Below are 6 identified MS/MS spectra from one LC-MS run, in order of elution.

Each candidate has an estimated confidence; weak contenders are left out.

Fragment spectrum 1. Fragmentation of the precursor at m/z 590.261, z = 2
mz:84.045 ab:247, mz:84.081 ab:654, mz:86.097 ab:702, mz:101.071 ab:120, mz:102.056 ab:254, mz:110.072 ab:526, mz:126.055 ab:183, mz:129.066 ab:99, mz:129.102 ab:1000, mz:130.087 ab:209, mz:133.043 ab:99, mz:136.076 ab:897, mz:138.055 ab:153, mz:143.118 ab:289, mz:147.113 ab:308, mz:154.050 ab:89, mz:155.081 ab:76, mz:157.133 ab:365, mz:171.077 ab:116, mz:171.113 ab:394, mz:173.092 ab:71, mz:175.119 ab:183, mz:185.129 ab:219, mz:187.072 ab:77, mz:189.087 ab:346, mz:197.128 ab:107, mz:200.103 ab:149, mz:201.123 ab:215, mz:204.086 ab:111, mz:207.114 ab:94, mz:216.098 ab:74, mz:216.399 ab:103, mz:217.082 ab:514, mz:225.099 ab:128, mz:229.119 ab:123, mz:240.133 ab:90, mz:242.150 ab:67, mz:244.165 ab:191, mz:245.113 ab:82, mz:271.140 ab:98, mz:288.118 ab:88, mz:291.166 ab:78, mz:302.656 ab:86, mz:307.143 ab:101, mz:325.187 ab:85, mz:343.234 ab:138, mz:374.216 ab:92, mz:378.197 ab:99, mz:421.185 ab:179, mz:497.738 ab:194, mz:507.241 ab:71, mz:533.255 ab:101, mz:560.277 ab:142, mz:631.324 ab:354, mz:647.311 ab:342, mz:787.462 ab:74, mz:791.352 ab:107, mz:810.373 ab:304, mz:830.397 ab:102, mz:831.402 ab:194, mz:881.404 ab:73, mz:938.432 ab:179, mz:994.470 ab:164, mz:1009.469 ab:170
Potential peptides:
1. SEATC(cam)PINC(cam)K, 0.99
PTMs: carbamidomethylation on C5 and carbamidomethylation on C9
Molecular formula: C46H78N14O18S2
Theoretical neutral mass: 1178.5060 Da
Share of listed intensity explained: 39%
Protein: Dystrophins A:C:F:G:H (EmuJ_000067800, A0A087VXD5)
Annotated peaks: 129.102 y1-H2O | 86.097 imm(L/I) | 84.081 imm(K-NH3) | 217.082 b2 | 631.324 y5 | 189.087 a2 | 147.113 y1 | 102.056 imm(E) | 84.045 imm(E-H2O) | 130.087 y1-NH3 | 421.185 y3 | 791.352 y6 | 307.143 y2 | 133.043 imm(C(cam)) | 288.118 b3 | 325.187 internal PIN

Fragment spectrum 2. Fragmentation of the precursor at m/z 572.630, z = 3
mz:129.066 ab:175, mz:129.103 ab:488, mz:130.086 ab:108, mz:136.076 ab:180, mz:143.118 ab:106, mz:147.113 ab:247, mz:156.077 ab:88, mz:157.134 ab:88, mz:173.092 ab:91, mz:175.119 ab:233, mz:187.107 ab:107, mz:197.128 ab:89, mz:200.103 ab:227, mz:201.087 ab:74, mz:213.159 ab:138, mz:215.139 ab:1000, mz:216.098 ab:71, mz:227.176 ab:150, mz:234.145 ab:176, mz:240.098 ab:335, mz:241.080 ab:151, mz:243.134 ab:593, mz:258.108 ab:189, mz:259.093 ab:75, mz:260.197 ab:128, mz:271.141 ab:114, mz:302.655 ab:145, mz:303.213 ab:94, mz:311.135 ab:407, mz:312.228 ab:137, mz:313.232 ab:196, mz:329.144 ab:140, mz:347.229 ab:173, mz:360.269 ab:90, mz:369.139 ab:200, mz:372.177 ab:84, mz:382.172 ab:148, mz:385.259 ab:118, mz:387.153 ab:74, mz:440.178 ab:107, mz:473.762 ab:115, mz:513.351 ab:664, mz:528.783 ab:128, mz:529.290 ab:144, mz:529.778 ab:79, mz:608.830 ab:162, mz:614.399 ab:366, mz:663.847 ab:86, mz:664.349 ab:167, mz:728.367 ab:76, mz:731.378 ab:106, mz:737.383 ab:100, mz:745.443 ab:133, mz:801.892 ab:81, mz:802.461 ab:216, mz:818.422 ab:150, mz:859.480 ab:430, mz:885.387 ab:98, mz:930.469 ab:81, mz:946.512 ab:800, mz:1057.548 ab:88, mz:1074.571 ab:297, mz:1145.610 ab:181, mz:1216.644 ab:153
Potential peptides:
1. LEEQAAQSGGMTPIRK, 0.99
PTMs: none
Molecular formula: C71H122N22O25S
Theoretical neutral mass: 1714.8672 Da
Share of listed intensity explained: 72%
Protein: Secretory carrier-associated membrane protein (EmuJ_001016100, A0A068YJU6)
Annotated peaks: 215.139 a2 | 946.512 y9 | 513.351 y4 | 243.134 b2 | 129.103 y1-H2O | 859.480 y8 | 311.135 internal EQA-H2O | 614.399 y5 | 240.098 internal EQ-H2O | 1074.571 y10 | 147.113 y1 | 200.103 internal QA | 802.461 y7 | 369.139 internal EEQ-H2O | 258.108 internal EQ | 1145.610 y11 | 664.349 y13-NH3++ | 608.830 y12++ | 1216.644 y12 | 241.080 internal EE-H2O | 529.290 y10-H2O++ isotope | 329.144 internal EQA | 745.443 y6 | 528.783 y10-H2O++ | 473.762 y9++ | 271.141 internal QAA | 130.086 y1-NH3 | 737.383 y14++ | 303.213 y2 | 1057.548 y10-NH3 | 663.847 y13-H2O++ | 372.177 b3 | 801.892 y15++ | 728.367 y14-H2O++ | 259.093 internal EE | 387.153 internal EEQ | 216.098 internal QS

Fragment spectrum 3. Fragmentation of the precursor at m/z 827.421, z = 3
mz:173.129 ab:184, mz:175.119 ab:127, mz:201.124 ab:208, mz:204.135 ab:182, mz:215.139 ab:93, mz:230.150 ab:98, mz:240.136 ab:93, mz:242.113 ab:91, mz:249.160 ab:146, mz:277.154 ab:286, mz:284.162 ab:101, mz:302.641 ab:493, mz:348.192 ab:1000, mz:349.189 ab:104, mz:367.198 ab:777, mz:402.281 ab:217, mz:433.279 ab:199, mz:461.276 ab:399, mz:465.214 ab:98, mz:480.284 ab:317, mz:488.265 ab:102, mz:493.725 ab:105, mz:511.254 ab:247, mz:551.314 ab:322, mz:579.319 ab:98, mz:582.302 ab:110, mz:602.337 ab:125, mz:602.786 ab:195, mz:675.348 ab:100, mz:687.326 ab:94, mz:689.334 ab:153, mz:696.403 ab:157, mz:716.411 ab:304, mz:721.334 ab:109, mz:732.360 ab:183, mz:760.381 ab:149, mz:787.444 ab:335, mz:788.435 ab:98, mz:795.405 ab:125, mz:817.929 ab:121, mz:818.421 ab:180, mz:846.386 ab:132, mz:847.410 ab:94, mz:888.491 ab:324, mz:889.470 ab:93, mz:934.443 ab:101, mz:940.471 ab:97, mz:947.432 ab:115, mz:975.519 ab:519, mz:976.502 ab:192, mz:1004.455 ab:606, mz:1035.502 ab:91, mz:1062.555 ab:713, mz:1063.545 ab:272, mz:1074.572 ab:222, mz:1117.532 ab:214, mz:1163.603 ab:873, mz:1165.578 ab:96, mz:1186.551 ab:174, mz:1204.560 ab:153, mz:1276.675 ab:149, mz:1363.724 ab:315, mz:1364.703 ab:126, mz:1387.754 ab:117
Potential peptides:
1. ASTKDVDETGISLTSSTANAEVRK, 0.99
PTMs: none
Molecular formula: C101H174N30O42
Theoretical neutral mass: 2479.2402 Da
Share of listed intensity explained: 46%
Protein: Oxalate:formate antiporter (A0A068Y846)
Annotated peaks: 1163.603 y11 | 1062.555 y10 | 1004.455 b10 | 975.519 y9 | 787.444 y7 | 888.491 y8 | 1363.724 y13 | 716.411 y6 | 402.281 y3 | 1117.532 b11 | 201.124 internal IS | 602.786 b12++ | 173.129 internal IS-CO | 1186.551 b12-H2O | 1204.560 b12 | 1276.675 y12 | 846.386 b8 | 817.929 y16++ | 947.432 b9 | 582.302 y11++ | 493.725 b10-H2O++ | 488.265 y9++ | 230.150 internal TK | 465.214 b9-H2O++ | 847.410 b17++ | 215.139 internal LT | 242.113 b3-H2O

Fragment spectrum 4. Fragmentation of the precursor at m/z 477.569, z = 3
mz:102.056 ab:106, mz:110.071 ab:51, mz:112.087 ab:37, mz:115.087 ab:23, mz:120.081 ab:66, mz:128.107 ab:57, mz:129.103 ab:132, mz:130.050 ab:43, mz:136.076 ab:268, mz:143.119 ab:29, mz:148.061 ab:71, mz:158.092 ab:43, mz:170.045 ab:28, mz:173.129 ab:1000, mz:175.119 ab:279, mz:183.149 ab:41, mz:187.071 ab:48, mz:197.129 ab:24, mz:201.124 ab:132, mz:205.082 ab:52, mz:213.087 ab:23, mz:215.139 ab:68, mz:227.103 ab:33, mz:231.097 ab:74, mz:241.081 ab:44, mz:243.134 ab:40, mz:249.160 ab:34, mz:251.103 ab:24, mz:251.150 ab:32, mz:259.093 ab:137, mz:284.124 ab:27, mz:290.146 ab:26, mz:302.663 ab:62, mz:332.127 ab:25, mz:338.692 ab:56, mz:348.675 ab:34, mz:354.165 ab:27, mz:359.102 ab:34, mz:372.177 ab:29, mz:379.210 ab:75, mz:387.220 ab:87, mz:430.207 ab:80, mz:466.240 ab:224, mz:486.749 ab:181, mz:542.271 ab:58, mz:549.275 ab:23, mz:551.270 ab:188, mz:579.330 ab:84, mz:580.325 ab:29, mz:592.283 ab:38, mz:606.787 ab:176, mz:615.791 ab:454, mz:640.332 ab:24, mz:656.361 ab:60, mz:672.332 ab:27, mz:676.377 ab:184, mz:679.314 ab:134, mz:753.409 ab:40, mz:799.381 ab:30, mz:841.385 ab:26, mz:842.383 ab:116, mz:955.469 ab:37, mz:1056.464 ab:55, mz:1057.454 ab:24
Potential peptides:
1. SLEELYSYRDR, 0.99
PTMs: none
Molecular formula: C62H95N17O22
Theoretical neutral mass: 1429.6838 Da
Share of listed intensity explained: 66%
Protein: Adenylosuccinate synthetase (EmuJ_001056900, A0A068YL28)
Annotated peaks: 173.129 a2 | 615.791 y9++ | 175.119 y1 | 136.076 imm(Y) | 551.270 y8++ | 486.749 y7++ | 606.787 y9-H2O++ | 259.093 internal EE | 679.314 y5-NH3 | 201.124 b2 | 842.383 y6-NH3 | 102.056 imm(E) | 430.207 y6++ | 231.097 internal EE-CO | 215.139 internal LE-CO | 542.271 y8-H2O++ | 241.081 internal EE-H2O | 158.092 y1-NH3 | 243.134 internal LE | 592.283 y4-NH3 | 112.087 imm(R-NH3) | 955.469 y7-NH3 | 348.675 y5++ | 372.177 internal LEE | 354.165 internal LEE-H2O | 672.332 y10++ | 290.146 y2 | 251.103 internal YS

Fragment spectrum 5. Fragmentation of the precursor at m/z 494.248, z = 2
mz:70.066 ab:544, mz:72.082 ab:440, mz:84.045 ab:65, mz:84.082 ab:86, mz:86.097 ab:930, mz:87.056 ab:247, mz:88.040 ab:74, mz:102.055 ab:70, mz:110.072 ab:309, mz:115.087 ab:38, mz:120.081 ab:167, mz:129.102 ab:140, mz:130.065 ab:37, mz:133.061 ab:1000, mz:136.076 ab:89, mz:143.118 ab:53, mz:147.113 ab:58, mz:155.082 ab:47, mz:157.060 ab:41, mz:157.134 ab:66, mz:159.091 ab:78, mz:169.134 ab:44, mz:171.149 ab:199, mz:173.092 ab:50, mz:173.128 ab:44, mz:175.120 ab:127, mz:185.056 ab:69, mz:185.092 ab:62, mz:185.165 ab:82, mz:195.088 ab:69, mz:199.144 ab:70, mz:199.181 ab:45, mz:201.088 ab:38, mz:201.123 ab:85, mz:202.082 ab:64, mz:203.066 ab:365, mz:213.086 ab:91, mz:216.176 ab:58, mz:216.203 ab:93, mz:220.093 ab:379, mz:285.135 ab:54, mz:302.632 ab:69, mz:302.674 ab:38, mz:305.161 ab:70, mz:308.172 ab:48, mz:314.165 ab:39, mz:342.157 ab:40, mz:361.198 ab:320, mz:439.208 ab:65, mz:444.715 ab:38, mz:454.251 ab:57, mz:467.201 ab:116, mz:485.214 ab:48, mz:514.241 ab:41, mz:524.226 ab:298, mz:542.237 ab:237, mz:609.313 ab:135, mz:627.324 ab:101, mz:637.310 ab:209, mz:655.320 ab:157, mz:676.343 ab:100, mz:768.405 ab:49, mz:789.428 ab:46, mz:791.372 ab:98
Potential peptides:
1. EAFHGILSN, 0.99
PTMs: none
Molecular formula: C44H66N12O14
Theoretical neutral mass: 986.4821 Da
Share of listed intensity explained: 58%
Protein: AP complex subunit beta (EmuJ_000240100, A0A087W1W6)
Annotated peaks: 133.061 y1 | 86.097 imm(L/I) | 220.093 y2 | 203.066 y2-NH3 | 110.072 imm(H) | 524.226 b5-H2O | 87.056 imm(N) | 542.237 b5 | 637.310 b6-H2O | 120.081 imm(F) | 655.320 b6 | 467.201 b4-H2O | 627.324 a6 | 201.123 internal LS | 102.055 a1 | 195.088 internal HG | 84.045 imm(E-H2O) | 202.082 y2-H2O | 285.135 internal FH | 173.092 a2 | 768.405 b7 | 308.172 internal HGI | 485.214 b4 | 173.128 internal LS-CO | 514.241 a5 | 342.157 internal FHG | 201.088 b2

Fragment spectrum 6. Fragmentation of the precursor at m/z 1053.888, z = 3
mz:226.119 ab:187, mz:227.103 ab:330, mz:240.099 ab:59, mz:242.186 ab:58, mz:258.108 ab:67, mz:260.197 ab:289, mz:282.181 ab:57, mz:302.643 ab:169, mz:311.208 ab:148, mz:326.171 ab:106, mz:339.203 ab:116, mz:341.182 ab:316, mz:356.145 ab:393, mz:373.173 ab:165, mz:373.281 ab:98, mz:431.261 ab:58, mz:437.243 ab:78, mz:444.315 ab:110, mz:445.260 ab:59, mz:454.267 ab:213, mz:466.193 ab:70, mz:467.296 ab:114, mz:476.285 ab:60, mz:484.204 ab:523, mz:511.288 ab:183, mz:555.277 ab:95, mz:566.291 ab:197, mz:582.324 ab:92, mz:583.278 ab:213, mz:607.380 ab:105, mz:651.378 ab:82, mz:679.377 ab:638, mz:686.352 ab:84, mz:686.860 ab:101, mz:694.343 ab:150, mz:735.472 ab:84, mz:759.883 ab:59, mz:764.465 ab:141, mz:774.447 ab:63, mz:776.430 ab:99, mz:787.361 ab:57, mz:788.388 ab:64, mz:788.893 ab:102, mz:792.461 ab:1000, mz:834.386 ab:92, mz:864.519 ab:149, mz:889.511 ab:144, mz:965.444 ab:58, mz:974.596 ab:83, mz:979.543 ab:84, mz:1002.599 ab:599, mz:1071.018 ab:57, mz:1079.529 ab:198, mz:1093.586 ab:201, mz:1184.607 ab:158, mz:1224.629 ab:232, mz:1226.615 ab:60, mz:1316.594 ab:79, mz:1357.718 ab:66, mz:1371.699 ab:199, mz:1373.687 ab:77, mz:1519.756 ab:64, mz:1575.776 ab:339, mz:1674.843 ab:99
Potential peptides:
1. LPDKGPAIPLPEEQVGFFMNDEKYAILK, 0.99
PTMs: none
Molecular formula: C147H227N33O42S
Theoretical neutral mass: 3158.6362 Da
Share of listed intensity explained: 85%
Protein: Gelsolin (EmuJ_000882300, A0A068Y9I0)
Annotated peaks: 792.461 b8 | 679.377 b7 | 1002.599 b10 | 484.204 internal PEEQ | 356.145 internal PEE | 1575.776 y13 | 227.103 internal PE | 341.182 internal PDK | 260.197 y2 | 1224.629 y10 | 454.267 b4 | 1093.586 y9 | 1371.699 y11 | 1079.529 y18++ | 566.291 internal PDKGPA | 226.119 internal GPA | 511.288 b5 | 373.173 internal DEK | 1184.607 y20++ | 694.343 internal PLPEEQ | 864.519 y7 | 889.511 b9 | 764.465 a8 | 339.203 internal GPAI | 444.315 y4 | 326.171 b3 | 607.380 y5 | 788.893 y13++ isotope | 686.860 y11++ isotope | 1674.843 y14 | 373.281 y3 | 686.352 y11++ | 979.543 y8 | 735.472 y6 | 974.596 a10 | 651.378 a7 | 437.243 b4-NH3 | 258.108 internal EQ | 1357.718 b13 | 788.388 y13++ | 774.447 b8-H2O | 476.285 internal KYAI | 759.883 y12++ | 240.099 internal EQ-H2O | 445.260 b9++ | 242.186 y2-H2O | 282.181 internal PAI | 1071.018 y18-NH3++

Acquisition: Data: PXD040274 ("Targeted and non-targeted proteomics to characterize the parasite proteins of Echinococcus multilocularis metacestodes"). The origin of the sample is Echinococcus multilocularis. Enzymatic digestion was performed using trypsin. Fragmentation by HCD.